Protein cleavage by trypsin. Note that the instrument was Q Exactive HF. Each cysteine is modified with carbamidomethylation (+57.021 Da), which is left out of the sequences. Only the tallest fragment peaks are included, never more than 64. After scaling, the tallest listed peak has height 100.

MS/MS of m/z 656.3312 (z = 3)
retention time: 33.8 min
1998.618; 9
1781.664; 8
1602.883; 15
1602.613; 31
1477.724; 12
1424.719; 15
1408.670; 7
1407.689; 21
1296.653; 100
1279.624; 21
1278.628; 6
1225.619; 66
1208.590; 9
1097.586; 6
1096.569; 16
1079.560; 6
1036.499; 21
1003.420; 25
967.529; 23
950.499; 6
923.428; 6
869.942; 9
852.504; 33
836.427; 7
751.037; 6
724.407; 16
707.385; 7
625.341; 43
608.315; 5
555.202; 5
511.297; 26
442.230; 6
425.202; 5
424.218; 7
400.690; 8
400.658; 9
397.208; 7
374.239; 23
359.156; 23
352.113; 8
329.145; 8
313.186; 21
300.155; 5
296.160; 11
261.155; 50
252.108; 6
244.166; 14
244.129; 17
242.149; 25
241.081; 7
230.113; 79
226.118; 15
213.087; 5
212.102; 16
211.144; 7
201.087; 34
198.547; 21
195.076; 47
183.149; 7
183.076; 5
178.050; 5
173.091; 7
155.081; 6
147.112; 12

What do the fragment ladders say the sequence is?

In neutral form, the 3+ precursor at m/z 656.3312 has a mass of 1965.972 Da.

Stepping through the y ions from the C-terminus, beginning from water plus a proton (19.018):
y1 147.112: +128.094 = K
y2 261.155: +114.043 = N
y3 374.239: +113.084 = L/I
y4 511.297: +137.058 = H
y5 625.341: +114.044 = N
y6 724.407: +99.066 = V
y7 852.504: +128.097 = K
y8 967.529: +115.025 = D
y9 1096.569: +129.040 = E
y10 1225.619: +129.050 = E
y11 1296.653: +71.034 = A
y12 1424.719: +128.066 = Q
Remainder from the last y ion to MH+: 542.26 = a gap of unknown composition

With a proton (1.007) as the starting point, the b ladder from the N-terminus reads:
b2 230.113: +229.106 = a gap that may be Q + T (this step gives no order)
b3 359.156: +129.043 = E

The complement of y 1424.719 lies 184.11 from b 359.156: a gap that may be A + L/I (this step gives no order)

The steps fix {229.106}E{184.11}QAEEDKVNHLNK, where a mass stands for residues that they leave open. Leu and Ile weigh the same, so both are written L.

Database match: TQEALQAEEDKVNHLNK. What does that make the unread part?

229.106: TQ, 229.106 by calculation
184.11: AL, 184.121 by calculation
Whole peptide: calculated 1965.976 Da, measured 1965.972.

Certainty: almost certain
Fragment annotation: y1 (147.112), internal EA-28 (173.091), internal EA-18 (183.076), internal EA (201.087), b2-18 (212.102), b2-17 (213.087), b2 (230.113), internal LQ (242.149), y2-17 (244.129), internal NH (252.108), y2 (261.155), internal ALQ (313.186), internal QEA (329.145), b3 (359.156), y3 (374.239), internal QEAL (442.230), y4 (511.297), y5-17 (608.315), y5 (625.341), y6-17 (707.385), y6 (724.407), y7 (852.504), y8-17 (950.499), y8 (967.529), y9 (1096.569), y10-17 (1208.590), y10 (1225.619), y11-18 (1278.628), y11-17 (1279.624), y11 (1296.653), y12-17 (1407.689), y12 (1424.719)